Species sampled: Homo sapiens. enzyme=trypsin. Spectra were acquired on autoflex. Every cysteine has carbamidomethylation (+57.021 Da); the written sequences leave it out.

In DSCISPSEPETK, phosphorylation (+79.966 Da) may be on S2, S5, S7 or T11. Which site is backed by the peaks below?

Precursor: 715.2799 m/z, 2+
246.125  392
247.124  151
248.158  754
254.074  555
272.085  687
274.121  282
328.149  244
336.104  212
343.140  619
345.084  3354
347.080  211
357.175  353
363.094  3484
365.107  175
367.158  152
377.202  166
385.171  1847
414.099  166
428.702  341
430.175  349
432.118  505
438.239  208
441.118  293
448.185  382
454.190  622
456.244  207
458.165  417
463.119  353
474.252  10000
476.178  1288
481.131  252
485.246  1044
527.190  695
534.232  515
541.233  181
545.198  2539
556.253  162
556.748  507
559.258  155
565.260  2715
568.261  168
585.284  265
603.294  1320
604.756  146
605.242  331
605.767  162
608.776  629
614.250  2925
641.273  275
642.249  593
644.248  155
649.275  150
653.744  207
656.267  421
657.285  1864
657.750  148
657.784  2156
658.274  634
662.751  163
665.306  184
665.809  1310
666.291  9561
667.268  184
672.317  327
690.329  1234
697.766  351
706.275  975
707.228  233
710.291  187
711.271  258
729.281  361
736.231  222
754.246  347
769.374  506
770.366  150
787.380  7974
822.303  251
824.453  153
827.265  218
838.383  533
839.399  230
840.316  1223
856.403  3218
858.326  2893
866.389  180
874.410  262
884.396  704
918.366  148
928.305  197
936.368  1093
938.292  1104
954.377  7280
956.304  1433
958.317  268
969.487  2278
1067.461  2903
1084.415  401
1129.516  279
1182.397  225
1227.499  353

The modification is placed on S5, which gives DSCIS[+79.9663]PSEPETK. The signal assigned to y(6) at 690.329 and y(7) at 787.380 is compatible with S5 and not with S7. b(3) at 363.094, y(10)++ at 614.250 and y(8) at 954.377 can be explained by S5 but not by S2. On the basis of y(4) at 474.252, y(7) at 787.380 and b(8) at 956.304, the site that fits is S5, not T11.

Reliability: firm, 99%
Assigned peaks: 246.125 [int CI-CO], 248.158 [y(2)], 274.121 [int CI], 328.149 [int PET], 345.084 [b(3)-H2O], 363.094 [b(3)], 377.202 [y(3)], 428.702 [y(8)-H3PO4++], 441.118 [int CIS[+79.9663]], 448.185 [a(4)], 456.244 [y(4)-H2O], 458.165 [b(4)-H2O], 474.252 [y(4)], 476.178 [b(4)], 481.131 [int S[+79.9663]PSE], 485.246 [y(9)-H3PO4++], 534.232 [y(9)++], 545.198 [b(5)-H3PO4], 565.260 [y(10)-H3PO4++], 585.284 [y(5)-H2O], 603.294 [y(5)], 605.242 [y(10)-H2O++], 608.776 [y(11)-H3PO4++], 614.250 [y(10)++], 641.273 [int PSEPET], 642.249 [b(6)-H3PO4], 666.291 [precursor-H3PO4++], 672.317 [y(6)-H2O], 690.329 [y(6)], 706.275 [precursor-H2O++], 729.281 [b(7)-H3PO4], 769.374 [y(7)-H2O], 787.380 [y(7)], 827.265 [b(7)], 856.403 [y(8)-H3PO4], 858.326 [b(8)-H3PO4], 928.305 [a(8)], 936.368 [y(8)-H2O], 938.292 [b(8)-H2O], 954.377 [y(8)], 956.304 [b(8)], 969.487 [y(9)-H3PO4], 1067.461 [y(9)], 1084.415 [b(10)-H3PO4], 1129.516 [y(10)-H3PO4], 1182.397 [b(10)], 1227.499 [y(10)]